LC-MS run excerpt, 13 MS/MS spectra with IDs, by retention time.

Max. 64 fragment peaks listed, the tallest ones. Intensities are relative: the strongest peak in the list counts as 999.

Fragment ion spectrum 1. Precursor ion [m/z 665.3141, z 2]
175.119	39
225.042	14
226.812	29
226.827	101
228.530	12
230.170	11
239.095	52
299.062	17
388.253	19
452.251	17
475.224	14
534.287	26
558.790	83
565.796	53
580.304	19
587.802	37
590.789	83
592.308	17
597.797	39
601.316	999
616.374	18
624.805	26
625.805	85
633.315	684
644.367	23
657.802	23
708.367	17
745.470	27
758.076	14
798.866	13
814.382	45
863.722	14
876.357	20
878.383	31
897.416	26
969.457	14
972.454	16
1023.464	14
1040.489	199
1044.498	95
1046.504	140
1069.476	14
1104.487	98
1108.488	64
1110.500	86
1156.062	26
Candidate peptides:
1. (tmtpro)-M(ox)AGQM(ox)GNER (confidence 90%)
PTMs: a TMTpro tag on the N-terminus, oxidation on M1 and oxidation on M5
Monoisotopic mass: 1328.6138 Da
Interpreted peaks:
175.119	39 = y1
225.042	14 = ?
226.812	29 = ?
226.827	101 = ?
228.530	12 = ?
230.170	11 = ?
239.095	52 = ?
299.062	17 = ?
388.253	19 = ?
452.251	17 = b1
475.224	14 = y4
534.287	26 = ?
558.790	83 = ?
565.796	53 = ?
580.304	19 = b3
587.802	37 = ?
590.789	83 = ?
592.308	17 = ?
597.797	39 = ?
601.316	999 = ?
616.374	18 = ?
624.805	26 = ?
625.805	85 = ?
633.315	684 = prec-CH4SO++
644.367	23 = b4-CH4SO
657.802	23 = ?
708.367	17 = b4
745.470	27 = ?
758.076	14 = ?
798.866	13 = ?
814.382	45 = y8-CH4SO
863.722	14 = ?
876.357	20 = ?
878.383	31 = y8
897.416	26 = ?
969.457	14 = ?
972.454	16 = ?
1023.464	14 = ?
1040.489	199 = ?
1044.498	95 = ?
1046.504	140 = ?
1069.476	14 = ?
1104.487	98 = ?
1108.488	64 = ?
1110.500	86 = ?
1156.062	26 = ?

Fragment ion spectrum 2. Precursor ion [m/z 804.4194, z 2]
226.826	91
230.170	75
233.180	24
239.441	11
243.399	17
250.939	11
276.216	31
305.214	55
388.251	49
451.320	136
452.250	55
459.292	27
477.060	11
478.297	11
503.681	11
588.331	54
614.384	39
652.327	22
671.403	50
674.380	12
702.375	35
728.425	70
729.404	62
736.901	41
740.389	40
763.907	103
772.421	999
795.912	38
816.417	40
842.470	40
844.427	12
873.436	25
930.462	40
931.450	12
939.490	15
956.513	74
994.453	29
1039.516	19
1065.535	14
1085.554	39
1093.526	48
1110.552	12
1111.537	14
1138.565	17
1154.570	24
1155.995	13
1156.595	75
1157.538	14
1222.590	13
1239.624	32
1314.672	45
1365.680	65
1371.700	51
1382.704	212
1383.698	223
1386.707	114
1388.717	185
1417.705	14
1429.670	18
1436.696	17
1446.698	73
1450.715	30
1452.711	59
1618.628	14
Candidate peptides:
1. (tmtpro)-M(ox)AENNGGYK(tmtpro) (confidence 99%)
PTMs: a TMTpro tag on the N-terminus, oxidation on M1 and a TMTpro tag on K9
Monoisotopic mass: 1606.8270 Da
Interpreted peaks:
226.826	91 = ?
230.170	75 = ?
233.180	24 = ?
239.441	11 = ?
243.399	17 = ?
250.939	11 = ?
276.216	31 = ?
305.214	55 = whole tag
388.251	49 = ?
451.320	136 = y1
452.250	55 = b1
459.292	27 = b2-CH4SO
477.060	11 = ?
478.297	11 = ?
503.681	11 = ?
588.331	54 = b3-CH4SO
614.384	39 = y2
652.327	22 = b3
671.403	50 = y3
674.380	12 = ?
702.375	35 = b4-CH4SO
728.425	70 = y4
729.404	62 = ?
736.901	41 = ?
740.389	40 = ?
763.907	103 = ?
772.421	999 = prec-CH4SO++
795.912	38 = prec-NH3++
816.417	40 = b5-CH4SO
842.470	40 = y5
844.427	12 = ?
873.436	25 = b6-CH4SO
930.462	40 = b7-CH4SO
931.450	12 = ?
939.490	15 = y6-NH3
956.513	74 = y6
994.453	29 = b7
1039.516	19 = ?
1065.535	14 = ?
1085.554	39 = y7
1093.526	48 = b8-CH4SO
1110.552	12 = ?
1111.537	14 = ?
1138.565	17 = ?
1154.570	24 = ?
1155.995	13 = ?
1156.595	75 = y8
1157.538	14 = b8
1222.590	13 = ?
1239.624	32 = ?
1314.672	45 = ?
1365.680	65 = ?
1371.700	51 = ?
1382.704	212 = ?
1383.698	223 = ?
1386.707	114 = ?
1388.717	185 = ?
1417.705	14 = ?
1429.670	18 = ?
1436.696	17 = ?
1446.698	73 = ?
1450.715	30 = ?
1452.711	59 = ?
1618.628	14 = ?

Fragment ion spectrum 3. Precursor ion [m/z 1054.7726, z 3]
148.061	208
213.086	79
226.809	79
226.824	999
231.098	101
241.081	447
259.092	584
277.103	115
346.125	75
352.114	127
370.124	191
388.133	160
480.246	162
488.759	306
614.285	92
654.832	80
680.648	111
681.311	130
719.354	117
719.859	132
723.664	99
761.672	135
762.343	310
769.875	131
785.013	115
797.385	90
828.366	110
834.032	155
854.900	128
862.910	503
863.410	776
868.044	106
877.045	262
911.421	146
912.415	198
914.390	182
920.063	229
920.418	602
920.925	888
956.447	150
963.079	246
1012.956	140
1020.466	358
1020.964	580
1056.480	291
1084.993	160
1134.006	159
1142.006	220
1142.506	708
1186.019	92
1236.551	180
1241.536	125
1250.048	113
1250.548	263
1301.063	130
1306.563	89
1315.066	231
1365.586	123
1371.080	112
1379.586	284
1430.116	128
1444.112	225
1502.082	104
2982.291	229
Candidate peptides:
1. (tmtpro)-ERRDDFANETADDAEAGDSEEEEEE (confidence 90%)
PTMs: a TMTpro tag on the N-terminus
Monoisotopic mass: 3161.2990 Da
Interpreted peaks:
148.061	208 = y1
213.086	79 = ?
226.809	79 = ?
226.824	999 = ?
231.098	101 = ?
241.081	447 = ?
259.092	584 = y2-H2O
277.103	115 = y2
346.125	75 = int. SEE
352.114	127 = ?
370.124	191 = ?
388.133	160 = y3-H2O
480.246	162 = b5-NH3++
488.759	306 = b5++
614.285	92 = ?
654.832	80 = b8++
680.648	111 = ?
681.311	130 = ?
719.354	117 = b9++
719.859	132 = b9++ isotope
723.664	99 = ?
761.672	135 = ?
762.343	310 = ?
769.875	131 = b10++
785.013	115 = ?
797.385	90 = ?
828.366	110 = ?
834.032	155 = ?
854.900	128 = ?
862.910	503 = b12++
863.410	776 = b12++ isotope
868.044	106 = ?
877.045	262 = ?
911.421	146 = b13-H2O++
912.415	198 = ?
914.390	182 = ?
920.063	229 = ?
920.418	602 = b13++
920.925	888 = b13++ isotope
956.447	150 = ?
963.079	246 = ?
1012.956	140 = ?
1020.466	358 = b15++
1020.964	580 = b15++ isotope
1056.480	291 = ?
1084.993	160 = ?
1134.006	159 = ?
1142.006	220 = b18++
1142.506	708 = ?
1186.019	92 = ?
1236.551	180 = ?
1241.536	125 = b20-NH3++
1250.048	113 = b20++
1250.548	263 = b20++ isotope
1301.063	130 = ?
1306.563	89 = ?
1315.066	231 = ?
1365.586	123 = ?
1371.080	112 = ?
1379.586	284 = ?
1430.116	128 = ?
1444.112	225 = ?
1502.082	104 = ?
2982.291	229 = ?

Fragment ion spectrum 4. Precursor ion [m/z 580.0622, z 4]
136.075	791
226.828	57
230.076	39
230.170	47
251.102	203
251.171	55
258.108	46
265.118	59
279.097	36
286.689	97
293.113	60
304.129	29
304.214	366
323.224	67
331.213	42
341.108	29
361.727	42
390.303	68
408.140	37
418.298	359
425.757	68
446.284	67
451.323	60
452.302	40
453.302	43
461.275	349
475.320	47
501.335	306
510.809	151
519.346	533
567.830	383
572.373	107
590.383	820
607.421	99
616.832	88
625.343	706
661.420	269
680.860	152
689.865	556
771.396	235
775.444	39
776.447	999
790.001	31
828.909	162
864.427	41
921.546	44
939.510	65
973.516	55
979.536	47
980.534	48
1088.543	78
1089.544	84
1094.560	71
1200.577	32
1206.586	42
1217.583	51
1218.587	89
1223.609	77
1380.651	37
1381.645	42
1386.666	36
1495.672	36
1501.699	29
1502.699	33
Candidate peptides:
1. (tmtpro)-LTAADYEDNVAQDK(tmtpro)R (confidence 99%)
PTMs: a TMTpro tag on the N-terminus and a TMTpro tag on K14
Monoisotopic mass: 2316.2207 Da
Interpreted peaks:
136.075	791 = Y immonium
226.828	57 = ?
230.076	39 = int. DN
230.170	47 = ?
251.102	203 = int. DY-CO
251.171	55 = ?
258.108	46 = int. AAD
265.118	59 = int. YE-CO
279.097	36 = int. DY
286.689	97 = ?
293.113	60 = int. YE
304.129	29 = ?
304.214	366 = y2++
323.224	67 = ?
331.213	42 = ?
341.108	29 = ?
361.727	42 = y3++
390.303	68 = a1
408.140	37 = int. DYE
418.298	359 = b1
425.757	68 = y4++
446.284	67 = ?
451.323	60 = ?
452.302	40 = ?
453.302	43 = ?
461.275	349 = y5++
475.320	47 = ?
501.335	306 = b2-H2O
510.809	151 = y6++
519.346	533 = b2
567.830	383 = y7++
572.373	107 = b3-H2O
590.383	820 = b3
607.421	99 = y2
616.832	88 = y8-NH3++
625.343	706 = y8++
661.420	269 = b4
680.860	152 = y9-H2O++
689.865	556 = y9++
771.396	235 = y10++
775.444	39 = ?
776.447	999 = b5
790.001	31 = ?
828.909	162 = y11++
864.427	41 = y12++
921.546	44 = y5
939.510	65 = b6
973.516	55 = ?
979.536	47 = ?
980.534	48 = ?
1088.543	78 = ?
1089.544	84 = ?
1094.560	71 = ?
1200.577	32 = ?
1206.586	42 = ?
1217.583	51 = ?
1218.587	89 = ?
1223.609	77 = ?
1380.651	37 = ?
1381.645	42 = ?
1386.666	36 = ?
1495.672	36 = ?
1501.699	29 = ?
1502.699	33 = ?

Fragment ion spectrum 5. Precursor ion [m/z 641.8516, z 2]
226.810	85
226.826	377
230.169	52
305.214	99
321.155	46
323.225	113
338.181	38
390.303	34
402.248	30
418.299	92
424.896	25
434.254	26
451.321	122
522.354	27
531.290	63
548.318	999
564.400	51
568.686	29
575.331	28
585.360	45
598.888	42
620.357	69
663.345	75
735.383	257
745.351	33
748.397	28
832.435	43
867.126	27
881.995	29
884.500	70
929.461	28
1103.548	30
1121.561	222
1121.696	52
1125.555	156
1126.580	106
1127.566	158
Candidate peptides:
1. (tmtpro)-LSDDPIYR (confidence 98%)
PTMs: a TMTpro tag on the N-terminus
Monoisotopic mass: 1281.6890 Da
Interpreted peaks:
226.810	85 = ?
226.826	377 = ?
230.169	52 = ?
305.214	99 = whole tag
321.155	46 = y2-NH3
323.225	113 = ?
338.181	38 = y2
390.303	34 = a1
402.248	30 = ?
418.299	92 = b1
424.896	25 = ?
434.254	26 = ?
451.321	122 = ?
522.354	27 = ?
531.290	63 = y4-NH3
548.318	999 = y4
564.400	51 = ?
568.686	29 = ?
575.331	28 = ?
585.360	45 = ?
598.888	42 = ?
620.357	69 = b3
663.345	75 = y5
735.383	257 = b4
745.351	33 = ?
748.397	28 = ?
832.435	43 = b5
867.126	27 = ?
881.995	29 = ?
884.500	70 = ?
929.461	28 = ?
1103.548	30 = ?
1121.561	222 = ?
1121.696	52 = ?
1125.555	156 = ?
1126.580	106 = ?
1127.566	158 = ?

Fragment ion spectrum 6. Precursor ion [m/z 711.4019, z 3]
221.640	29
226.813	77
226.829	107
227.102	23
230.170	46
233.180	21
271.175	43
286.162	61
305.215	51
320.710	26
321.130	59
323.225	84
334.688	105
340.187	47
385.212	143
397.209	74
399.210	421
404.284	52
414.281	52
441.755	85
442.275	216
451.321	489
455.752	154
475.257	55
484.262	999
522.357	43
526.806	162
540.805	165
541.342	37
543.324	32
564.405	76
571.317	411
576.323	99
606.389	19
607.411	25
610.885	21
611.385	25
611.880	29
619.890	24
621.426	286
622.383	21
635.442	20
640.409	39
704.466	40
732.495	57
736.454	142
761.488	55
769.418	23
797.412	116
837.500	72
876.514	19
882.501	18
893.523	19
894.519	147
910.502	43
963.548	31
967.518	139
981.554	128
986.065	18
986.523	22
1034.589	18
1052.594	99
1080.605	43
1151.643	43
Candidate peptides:
1. (tmtpro)-HEPELGLASGTDGLK(tmtpro) (confidence 99%)
PTMs: a TMTpro tag on the N-terminus and a TMTpro tag on K15
Monoisotopic mass: 2131.1770 Da
Interpreted peaks:
221.640	29 = b1++
226.813	77 = ?
226.829	107 = ?
227.102	23 = int. EP
230.170	46 = ?
233.180	21 = ?
271.175	43 = ?
286.162	61 = b2++
305.215	51 = whole tag
320.710	26 = ?
321.130	59 = ?
323.225	84 = ?
334.688	105 = b3++
340.187	47 = int. PEL
385.212	143 = ?
397.209	74 = int. PELG
399.210	421 = b4++
404.284	52 = ?
414.281	52 = a1
441.755	85 = ?
442.275	216 = b1
451.321	489 = y1
455.752	154 = b5++
475.257	55 = b6-H2O++
484.262	999 = b6++
522.357	43 = ?
526.806	162 = ?
540.805	165 = b7++
541.342	37 = ?
543.324	32 = a2
564.405	76 = y2
571.317	411 = b2
576.323	99 = b8++
606.389	19 = ?
607.411	25 = ?
610.885	21 = ?
611.385	25 = ?
611.880	29 = ?
619.890	24 = ?
621.426	286 = y3
622.383	21 = ?
635.442	20 = ?
640.409	39 = ?
704.466	40 = ?
732.495	57 = ?
736.454	142 = y4
761.488	55 = ?
769.418	23 = a4
797.412	116 = b4
837.500	72 = y5
876.514	19 = y6-H2O
882.501	18 = a5
893.523	19 = ?
894.519	147 = y6
910.502	43 = b5
963.548	31 = y7-H2O
967.518	139 = b6
981.554	128 = y7
986.065	18 = ?
986.523	22 = ?
1034.589	18 = y8-H2O
1052.594	99 = y8
1080.605	43 = b7
1151.643	43 = b8

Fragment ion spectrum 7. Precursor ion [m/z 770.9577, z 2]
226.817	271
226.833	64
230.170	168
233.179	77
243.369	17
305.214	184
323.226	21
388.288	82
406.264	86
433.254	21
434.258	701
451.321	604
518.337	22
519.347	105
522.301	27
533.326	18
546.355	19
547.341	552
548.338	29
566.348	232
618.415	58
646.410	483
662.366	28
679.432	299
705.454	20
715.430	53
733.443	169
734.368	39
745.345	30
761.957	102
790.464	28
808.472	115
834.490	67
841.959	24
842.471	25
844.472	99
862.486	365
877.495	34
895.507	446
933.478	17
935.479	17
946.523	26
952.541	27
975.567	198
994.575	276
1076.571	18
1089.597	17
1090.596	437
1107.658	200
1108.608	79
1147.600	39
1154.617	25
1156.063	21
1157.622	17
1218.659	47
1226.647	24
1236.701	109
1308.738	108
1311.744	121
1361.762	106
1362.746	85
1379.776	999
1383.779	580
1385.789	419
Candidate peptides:
1. (tmtpro)-EIVSELDK(tmtpro) (confidence 99%)
PTMs: a TMTpro tag on the N-terminus and a TMTpro tag on K8
Monoisotopic mass: 1539.9005 Da
Interpreted peaks:
226.817	271 = ?
226.833	64 = ?
230.170	168 = ?
233.179	77 = ?
243.369	17 = ?
305.214	184 = whole tag
323.226	21 = ?
388.288	82 = ?
406.264	86 = a1
433.254	21 = ?
434.258	701 = b1
451.321	604 = y1
518.337	22 = ?
519.347	105 = a2
522.301	27 = ?
533.326	18 = ?
546.355	19 = ?
547.341	552 = b2
548.338	29 = y2-H2O
566.348	232 = y2
618.415	58 = a3
646.410	483 = b3
662.366	28 = ?
679.432	299 = y3
705.454	20 = ?
715.430	53 = b4-H2O
733.443	169 = b4
734.368	39 = ?
745.345	30 = ?
761.957	102 = prec-H2O++
790.464	28 = y4-H2O
808.472	115 = y4
834.490	67 = a5
841.959	24 = ?
842.471	25 = ?
844.472	99 = b5-H2O
862.486	365 = b5
877.495	34 = y5-H2O
895.507	446 = y5
933.478	17 = ?
935.479	17 = ?
946.523	26 = ?
952.541	27 = ?
975.567	198 = b6
994.575	276 = y6
1076.571	18 = ?
1089.597	17 = ?
1090.596	437 = b7
1107.658	200 = y7
1108.608	79 = ?
1147.600	39 = ?
1154.617	25 = ?
1156.063	21 = ?
1157.622	17 = ?
1218.659	47 = ?
1226.647	24 = ?
1236.701	109 = ?
1308.738	108 = ?
1311.744	121 = ?
1361.762	106 = ?
1362.746	85 = ?
1379.776	999 = ?
1383.779	580 = ?
1385.789	419 = ?

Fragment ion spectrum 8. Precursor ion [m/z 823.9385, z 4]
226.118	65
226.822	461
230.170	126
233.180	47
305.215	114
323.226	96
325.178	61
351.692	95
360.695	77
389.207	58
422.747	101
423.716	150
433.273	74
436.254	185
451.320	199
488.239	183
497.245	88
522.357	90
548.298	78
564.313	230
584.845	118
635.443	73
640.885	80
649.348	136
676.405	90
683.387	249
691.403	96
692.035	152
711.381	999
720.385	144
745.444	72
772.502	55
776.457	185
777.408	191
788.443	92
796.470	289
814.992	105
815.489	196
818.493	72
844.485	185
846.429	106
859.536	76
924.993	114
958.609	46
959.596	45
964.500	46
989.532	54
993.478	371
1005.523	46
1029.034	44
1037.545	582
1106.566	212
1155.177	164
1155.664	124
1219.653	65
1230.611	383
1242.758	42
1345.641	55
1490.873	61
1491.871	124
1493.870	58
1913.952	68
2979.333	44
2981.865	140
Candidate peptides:
1. (tmtpro)-QDTAGSELLPQAK(tmtpro)DPETTAQWIER (confidence 90%)
PTMs: a TMTpro tag on the N-terminus and a TMTpro tag on K13
Monoisotopic mass: 3291.7232 Da
Interpreted peaks:
226.118	65 = ?
226.822	461 = ?
230.170	126 = ?
233.180	47 = ?
305.215	114 = whole tag
323.226	96 = ?
325.178	61 = ?
351.692	95 = ?
360.695	77 = ?
389.207	58 = ?
422.747	101 = ?
423.716	150 = ?
433.273	74 = b1
436.254	185 = ?
451.320	199 = ?
488.239	183 = ?
497.245	88 = ?
522.357	90 = ?
548.298	78 = b2
564.313	230 = ?
584.845	118 = ?
635.443	73 = ?
640.885	80 = ?
649.348	136 = b3
676.405	90 = ?
683.387	249 = ?
691.403	96 = ?
692.035	152 = y15+++
711.381	999 = ?
720.385	144 = b4
745.444	72 = ?
772.502	55 = ?
776.457	185 = ?
777.408	191 = b5
788.443	92 = ?
796.470	289 = ?
814.992	105 = ?
815.489	196 = ?
818.493	72 = ?
844.485	185 = int. PQAK(tmtpro)D
846.429	106 = b6-H2O
859.536	76 = ?
924.993	114 = y13++
958.609	46 = ?
959.596	45 = ?
964.500	46 = ?
989.532	54 = ?
993.478	371 = b7
1005.523	46 = ?
1029.034	44 = y15-NH3++
1037.545	582 = y15++
1106.566	212 = b8
1155.177	164 = ?
1155.664	124 = ?
1219.653	65 = b9
1230.611	383 = y10
1242.758	42 = ?
1345.641	55 = y11
1490.873	61 = ?
1491.871	124 = ?
1493.870	58 = ?
1913.952	68 = ?
2979.333	44 = ?
2981.865	140 = ?

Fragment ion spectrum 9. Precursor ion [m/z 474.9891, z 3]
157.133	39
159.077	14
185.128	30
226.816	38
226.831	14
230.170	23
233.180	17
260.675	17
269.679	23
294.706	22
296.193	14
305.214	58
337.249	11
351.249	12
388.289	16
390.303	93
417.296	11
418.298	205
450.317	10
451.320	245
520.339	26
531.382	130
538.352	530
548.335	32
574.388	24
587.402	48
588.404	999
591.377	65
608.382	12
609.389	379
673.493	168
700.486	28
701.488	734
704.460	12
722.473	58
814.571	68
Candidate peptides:
1. (tmtpro)-ILGILASK(tmtpro) (confidence 99%)
PTMs: a TMTpro tag on the N-terminus and a TMTpro tag on K8
Monoisotopic mass: 1421.9467 Da
Interpreted peaks:
157.133	39 = int. LA-CO
159.077	14 = int. AS
185.128	30 = int. LA
226.816	38 = ?
226.831	14 = ?
230.170	23 = ?
233.180	17 = ?
260.675	17 = y2-H2O++
269.679	23 = y2++
294.706	22 = ?
296.193	14 = y3-H2O++
305.214	58 = whole tag
337.249	11 = ?
351.249	12 = ?
388.289	16 = ?
390.303	93 = a1
417.296	11 = ?
418.298	205 = b1
450.317	10 = ?
451.320	245 = y1
520.339	26 = y2-H2O
531.382	130 = b2
538.352	530 = y2
548.335	32 = ?
574.388	24 = ?
587.402	48 = ?
588.404	999 = b3
591.377	65 = y3-H2O
608.382	12 = ?
609.389	379 = y3
673.493	168 = a4
700.486	28 = ?
701.488	734 = b4
704.460	12 = y4-H2O
722.473	58 = y4
814.571	68 = b5

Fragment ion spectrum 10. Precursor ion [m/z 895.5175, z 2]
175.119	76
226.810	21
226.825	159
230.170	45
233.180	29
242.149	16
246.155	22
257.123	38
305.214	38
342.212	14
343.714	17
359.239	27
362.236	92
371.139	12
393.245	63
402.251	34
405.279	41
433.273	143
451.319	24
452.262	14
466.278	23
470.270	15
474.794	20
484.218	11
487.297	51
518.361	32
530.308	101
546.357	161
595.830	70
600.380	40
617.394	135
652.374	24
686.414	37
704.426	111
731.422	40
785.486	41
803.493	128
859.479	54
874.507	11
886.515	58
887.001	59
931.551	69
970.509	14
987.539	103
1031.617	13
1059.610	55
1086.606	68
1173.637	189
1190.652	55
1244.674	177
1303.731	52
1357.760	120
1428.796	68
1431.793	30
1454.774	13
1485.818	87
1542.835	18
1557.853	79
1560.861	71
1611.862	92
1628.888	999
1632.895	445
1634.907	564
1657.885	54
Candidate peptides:
1. (tmtpro)-GALASVQQMIQLAR (confidence 99%)
PTMs: a TMTpro tag on the N-terminus
Monoisotopic mass: 1789.0205 Da
Interpreted peaks:
175.119	76 = y1
226.810	21 = ?
226.825	159 = ?
230.170	45 = ?
233.180	29 = ?
242.149	16 = int. IQ
246.155	22 = y2
257.123	38 = int. QQ
305.214	38 = whole tag
342.212	14 = y3-NH3
343.714	17 = ?
359.239	27 = y3
362.236	92 = b1
371.139	12 = ?
393.245	63 = ?
402.251	34 = ?
405.279	41 = a2
433.273	143 = b2
451.319	24 = ?
452.262	14 = ?
466.278	23 = ?
470.270	15 = y4-NH3
474.794	20 = ?
484.218	11 = ?
487.297	51 = y4
518.361	32 = a3
530.308	101 = ?
546.357	161 = b3
595.830	70 = ?
600.380	40 = y5
617.394	135 = b4
652.374	24 = ?
686.414	37 = b5-H2O
704.426	111 = b5
731.422	40 = y6
785.486	41 = b6-H2O
803.493	128 = b6
859.479	54 = y7
874.507	11 = ?
886.515	58 = prec-H2O++
887.001	59 = prec-NH3++
931.551	69 = b7
970.509	14 = y8-NH3
987.539	103 = y8
1031.617	13 = a8
1059.610	55 = b8
1086.606	68 = y9
1173.637	189 = y10
1190.652	55 = b9
1244.674	177 = y11
1303.731	52 = b10
1357.760	120 = y12
1428.796	68 = y13
1431.793	30 = b11
1454.774	13 = ?
1485.818	87 = ?
1542.835	18 = ?
1557.853	79 = ?
1560.861	71 = ?
1611.862	92 = ?
1628.888	999 = ?
1632.895	445 = ?
1634.907	564 = ?
1657.885	54 = ?

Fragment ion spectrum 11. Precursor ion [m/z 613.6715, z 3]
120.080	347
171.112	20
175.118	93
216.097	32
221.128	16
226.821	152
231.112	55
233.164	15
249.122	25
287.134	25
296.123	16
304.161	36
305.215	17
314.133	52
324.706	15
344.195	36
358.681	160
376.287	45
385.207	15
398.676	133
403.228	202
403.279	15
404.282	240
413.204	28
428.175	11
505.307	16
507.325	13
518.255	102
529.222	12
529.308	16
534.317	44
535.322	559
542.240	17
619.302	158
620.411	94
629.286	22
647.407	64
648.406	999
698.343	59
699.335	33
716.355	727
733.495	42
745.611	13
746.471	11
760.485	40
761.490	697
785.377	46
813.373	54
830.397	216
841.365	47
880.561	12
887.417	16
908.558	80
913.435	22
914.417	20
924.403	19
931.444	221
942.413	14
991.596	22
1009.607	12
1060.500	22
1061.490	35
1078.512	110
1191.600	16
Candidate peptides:
1. (tmtpro)-VMLLFTNPTDVER (confidence 99%)
PTMs: a TMTpro tag on the N-terminus
Monoisotopic mass: 1837.9933 Da
Interpreted peaks:
120.080	347 = F immonium
171.112	20 = ?
175.118	93 = y1
216.097	32 = int. TN
221.128	16 = int. FT-CO
226.821	152 = ?
231.112	55 = int. FT-H2O
233.164	15 = ?
249.122	25 = int. FT
287.134	25 = y2-NH3
296.123	16 = int. PTD-H2O
304.161	36 = y2
305.215	17 = whole tag
314.133	52 = int. PTD
324.706	15 = ?
344.195	36 = ?
358.681	160 = y6++
376.287	45 = a1
385.207	15 = ?
398.676	133 = ?
403.228	202 = y3
403.279	15 = ?
404.282	240 = b1
413.204	28 = int. PTDV
428.175	11 = int. NPTD
505.307	16 = ?
507.325	13 = a2
518.255	102 = y4
529.222	12 = ?
529.308	16 = ?
534.317	44 = ?
535.322	559 = b2
542.240	17 = int. PTDVE
619.302	158 = y5
620.411	94 = a3
629.286	22 = ?
647.407	64 = ?
648.406	999 = b3
698.343	59 = y6-H2O
699.335	33 = y6-NH3
716.355	727 = y6
733.495	42 = a4
745.611	13 = ?
746.471	11 = ?
760.485	40 = ?
761.490	697 = b4
785.377	46 = ?
813.373	54 = y7-NH3
830.397	216 = y7
841.365	47 = ?
880.561	12 = a5
887.417	16 = ?
908.558	80 = b5
913.435	22 = y8-H2O
914.417	20 = y8-NH3
924.403	19 = ?
931.444	221 = y8
942.413	14 = ?
991.596	22 = b6-H2O
1009.607	12 = b6
1060.500	22 = y9-H2O
1061.490	35 = y9-NH3
1078.512	110 = y9
1191.600	16 = y10

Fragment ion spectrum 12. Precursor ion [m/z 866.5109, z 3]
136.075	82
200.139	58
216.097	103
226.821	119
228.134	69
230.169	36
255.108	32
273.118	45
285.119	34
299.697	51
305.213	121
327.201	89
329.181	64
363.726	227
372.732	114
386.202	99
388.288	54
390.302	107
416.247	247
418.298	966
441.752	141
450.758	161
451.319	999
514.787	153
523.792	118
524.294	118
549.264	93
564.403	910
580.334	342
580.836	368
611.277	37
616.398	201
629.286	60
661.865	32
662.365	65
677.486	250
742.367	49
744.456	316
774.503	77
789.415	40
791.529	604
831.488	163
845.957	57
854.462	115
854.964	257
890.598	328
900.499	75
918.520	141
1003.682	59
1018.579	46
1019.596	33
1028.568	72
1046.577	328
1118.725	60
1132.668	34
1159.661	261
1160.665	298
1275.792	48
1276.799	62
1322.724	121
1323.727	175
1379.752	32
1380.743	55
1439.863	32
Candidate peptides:
1. (tmtpro)-LPTQSSQLYGTNLVNLLK(tmtpro) (confidence 99%)
PTMs: a TMTpro tag on the N-terminus and a TMTpro tag on K18
Monoisotopic mass: 2596.5085 Da
Interpreted peaks:
136.075	82 = Y immonium
200.139	58 = int. NL-CO
216.097	103 = int. QS
226.821	119 = ?
228.134	69 = int. NL
230.169	36 = ?
255.108	32 = int. GTN-H2O
273.118	45 = int. GTN
285.119	34 = ?
299.697	51 = ?
305.213	121 = whole tag
327.201	89 = int. NLV
329.181	64 = int. SQL
363.726	227 = ?
372.732	114 = ?
386.202	99 = int. GTNL
388.288	54 = ?
390.302	107 = a1
416.247	247 = ?
418.298	966 = b1
441.752	141 = ?
450.758	161 = ?
451.319	999 = y1
514.787	153 = ?
523.792	118 = ?
524.294	118 = ?
549.264	93 = ?
564.403	910 = y2
580.334	342 = ?
580.836	368 = ?
611.277	37 = ?
616.398	201 = b3
629.286	60 = int. PTQSSQ
661.865	32 = ?
662.365	65 = ?
677.486	250 = y3
742.367	49 = ?
744.456	316 = b4
774.503	77 = y4-NH3
789.415	40 = ?
791.529	604 = y4
831.488	163 = b5
845.957	57 = ?
854.462	115 = ?
854.964	257 = ?
890.598	328 = y5
900.499	75 = ?
918.520	141 = b6
1003.682	59 = y6
1018.579	46 = a7
1019.596	33 = ?
1028.568	72 = b7-H2O
1046.577	328 = b7
1118.725	60 = ?
1132.668	34 = ?
1159.661	261 = b8
1160.665	298 = b8 isotope
1275.792	48 = y9
1276.799	62 = y9 isotope
1322.724	121 = b9
1323.727	175 = b9 isotope
1379.752	32 = b10
1380.743	55 = ?
1439.863	32 = ?

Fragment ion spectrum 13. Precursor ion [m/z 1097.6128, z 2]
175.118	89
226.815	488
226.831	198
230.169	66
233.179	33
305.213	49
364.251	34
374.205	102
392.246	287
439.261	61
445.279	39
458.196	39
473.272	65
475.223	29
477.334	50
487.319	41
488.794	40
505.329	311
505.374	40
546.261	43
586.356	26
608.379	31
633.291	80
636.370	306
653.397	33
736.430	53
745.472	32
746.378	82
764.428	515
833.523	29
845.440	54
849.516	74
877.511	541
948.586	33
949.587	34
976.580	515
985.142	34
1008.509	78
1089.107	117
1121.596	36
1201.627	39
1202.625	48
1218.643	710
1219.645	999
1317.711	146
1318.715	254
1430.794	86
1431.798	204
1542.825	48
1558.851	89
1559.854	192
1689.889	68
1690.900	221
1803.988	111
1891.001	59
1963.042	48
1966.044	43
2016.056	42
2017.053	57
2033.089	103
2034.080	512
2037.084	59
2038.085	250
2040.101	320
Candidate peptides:
1. (tmtpro)-SLMQLVPIYVLSANGER (confidence 99%)
PTMs: a TMTpro tag on the N-terminus
Monoisotopic mass: 2193.2152 Da
Interpreted peaks:
175.118	89 = y1
226.815	488 = ?
226.831	198 = ?
230.169	66 = ?
233.179	33 = ?
305.213	49 = whole tag
364.251	34 = a1
374.205	102 = int. PIY
392.246	287 = b1
439.261	61 = ?
445.279	39 = ?
458.196	39 = y4-NH3
473.272	65 = int. VPIY
475.223	29 = y4
477.334	50 = a2
487.319	41 = b2-H2O
488.794	40 = ?
505.329	311 = b2
505.374	40 = ?
546.261	43 = y5
586.356	26 = int. PIYVL
608.379	31 = a3
633.291	80 = y6
636.370	306 = b3
653.397	33 = ?
736.430	53 = a4
745.472	32 = ?
746.378	82 = y7
764.428	515 = b4
833.523	29 = ?
845.440	54 = y8
849.516	74 = a5
877.511	541 = b5
948.586	33 = a6
949.587	34 = a6 isotope
976.580	515 = b6
985.142	34 = ?
1008.509	78 = y9
1089.107	117 = prec-NH3++
1121.596	36 = y10
1201.627	39 = y11-NH3
1202.625	48 = y11-NH3 isotope
1218.643	710 = y11
1219.645	999 = y11 isotope
1317.711	146 = y12
1318.715	254 = ?
1430.794	86 = y13
1431.798	204 = ?
1542.825	48 = ?
1558.851	89 = y14
1559.854	192 = ?
1689.889	68 = y15
1690.900	221 = ?
1803.988	111 = ?
1891.001	59 = ?
1963.042	48 = ?
1966.044	43 = ?
2016.056	42 = ?
2017.053	57 = ?
2033.089	103 = ?
2034.080	512 = ?
2037.084	59 = ?
2038.085	250 = ?
2040.101	320 = ?

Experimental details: Enzyme: trypsin. The data come from Orbitrap Fusion Lumos.